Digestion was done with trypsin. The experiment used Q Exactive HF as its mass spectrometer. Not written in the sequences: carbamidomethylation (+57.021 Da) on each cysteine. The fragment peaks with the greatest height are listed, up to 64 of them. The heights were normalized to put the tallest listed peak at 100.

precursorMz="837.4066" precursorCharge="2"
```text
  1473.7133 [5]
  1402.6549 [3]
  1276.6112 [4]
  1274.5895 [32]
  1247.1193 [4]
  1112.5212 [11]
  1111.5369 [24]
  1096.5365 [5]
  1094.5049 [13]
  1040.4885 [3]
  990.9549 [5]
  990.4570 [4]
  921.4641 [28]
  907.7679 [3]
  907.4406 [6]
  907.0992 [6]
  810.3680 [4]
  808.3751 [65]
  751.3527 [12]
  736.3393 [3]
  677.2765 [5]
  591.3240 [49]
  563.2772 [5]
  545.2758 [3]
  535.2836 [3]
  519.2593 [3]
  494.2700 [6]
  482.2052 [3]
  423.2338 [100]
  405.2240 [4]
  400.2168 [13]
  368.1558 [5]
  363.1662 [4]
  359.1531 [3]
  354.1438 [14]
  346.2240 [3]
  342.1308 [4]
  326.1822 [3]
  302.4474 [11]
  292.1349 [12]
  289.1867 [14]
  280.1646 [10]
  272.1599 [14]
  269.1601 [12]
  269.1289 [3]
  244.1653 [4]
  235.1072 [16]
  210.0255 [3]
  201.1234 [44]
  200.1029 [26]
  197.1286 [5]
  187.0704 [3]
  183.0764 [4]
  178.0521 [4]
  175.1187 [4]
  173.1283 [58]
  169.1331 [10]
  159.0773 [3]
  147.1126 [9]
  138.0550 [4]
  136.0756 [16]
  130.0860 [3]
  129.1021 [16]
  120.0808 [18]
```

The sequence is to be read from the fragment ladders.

Precursor m/z 837.4066 at 2+ works out to 1672.799 Da neutral mass.

y series, read from the C-terminus, beginning at water plus a proton (19.018):
y2 269.1601: +250.1423 = maybe H + L/I; order not shown
y3 326.1822: +57.0221 = G
y4 423.2338: +97.0516 = P
y5 494.2700: +71.0362 = A
y6 591.3240: +97.0540 = P
y7 751.3527: +160.0287 = C(+57.02)
y8 808.3751: +57.0224 = G
y9 921.4641: +113.0890 = L/I
y10 1111.5369: +190.0728 = W(+3.99)
y11 1274.5895: +163.0526 = Y
y12 1402.6549: +128.0654 = Q
Final y -> MH+: 271.15 = unidentified residues

The b ions, taken from the N-terminus, build up from a proton (1.007):
b2 201.1234: +200.1161 = maybe L/I + S, or T + V; order not shown
b3 272.1599: +71.0365 = A
b4 400.2168: +128.0569 = Q
b5 563.2772: +163.0604 = Y

Reading, N- to C-terminus: <gap 200.1161>AQYW(+3.99)LGCPAPG<gap 250.1423> (unresolved stretches are given as masses). L stands for leucine or isoleucine, which have the same mass.

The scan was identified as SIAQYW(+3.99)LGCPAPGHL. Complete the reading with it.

200.1161 Da is SI, whose residues add up to 200.116.
250.1423 Da is HL, whose residues add up to 250.143.
The peptide's calculated mass is 1672.803 Da.

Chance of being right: 0.90
Annotation: y2 at 269.1601, y3 at 326.1822, y4 at 423.2338, y5 at 494.2700, y6 at 591.3240, y7 at 751.3527, y8 at 808.3751, y9 at 921.4641, y10 at 1111.5369, y11 at 1274.5895, y12 at 1402.6549, b2 at 201.1234, b3 at 272.1599, b4 at 400.2168, b5 at 563.2772, y4-H2O at 405.2240, b5-H2O at 545.2758, a2 at 173.1283, a3 at 244.1653, a5 at 535.2836, int(AQ) at 200.1029, int(YW(+3.99)) at 354.1438, int(AQY) at 363.1662, int(QYW(+3.99)) at 482.2052, imm. Y at 136.0756